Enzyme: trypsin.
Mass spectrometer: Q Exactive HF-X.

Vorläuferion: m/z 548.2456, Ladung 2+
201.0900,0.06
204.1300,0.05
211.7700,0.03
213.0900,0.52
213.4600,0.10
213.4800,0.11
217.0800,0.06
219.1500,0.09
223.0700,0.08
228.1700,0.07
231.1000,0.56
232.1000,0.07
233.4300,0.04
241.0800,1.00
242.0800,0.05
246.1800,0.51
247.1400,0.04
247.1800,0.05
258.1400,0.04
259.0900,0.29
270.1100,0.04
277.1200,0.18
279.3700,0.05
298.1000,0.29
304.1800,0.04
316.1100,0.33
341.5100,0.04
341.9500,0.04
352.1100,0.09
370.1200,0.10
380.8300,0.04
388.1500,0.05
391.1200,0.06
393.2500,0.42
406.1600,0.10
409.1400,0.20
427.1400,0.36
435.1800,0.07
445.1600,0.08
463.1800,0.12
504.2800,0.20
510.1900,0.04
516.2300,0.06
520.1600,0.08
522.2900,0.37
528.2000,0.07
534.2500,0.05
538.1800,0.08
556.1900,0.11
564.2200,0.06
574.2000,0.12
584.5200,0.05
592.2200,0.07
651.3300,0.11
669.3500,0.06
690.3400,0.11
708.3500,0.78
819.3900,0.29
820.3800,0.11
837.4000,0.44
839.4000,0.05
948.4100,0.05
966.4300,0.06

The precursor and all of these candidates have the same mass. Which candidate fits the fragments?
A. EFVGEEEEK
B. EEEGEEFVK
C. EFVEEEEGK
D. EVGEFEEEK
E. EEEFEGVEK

Option B. Matched b and y ions: 3 for A, 10 for B, 2 for C, 2 for D and 4 for E.

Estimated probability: 99%
Explained peaks:
228.1700 → y2-H2O
231.1000 → a2
241.0800 → b2-H2O
246.1800 → y2
259.0900 → b2
298.1000 → int(EEG-H2O)
316.1100 → int(EEG)
370.1200 → b3-H2O
388.1500 → int(EEF-H2O)
393.2500 → y3
406.1600 → int(EEF)
427.1400 → b4-H2O
445.1600 → b4
463.1800 → int(GEEF)
504.2800 → y4-H2O
522.2900 → y4
556.1900 → b5-H2O
574.2000 → b5
651.3300 → y5
690.3400 → y6-H2O
708.3500 → y6
819.3900 → y7-H2O
820.3800 → y7-NH3
837.4000 → y7
966.4300 → y8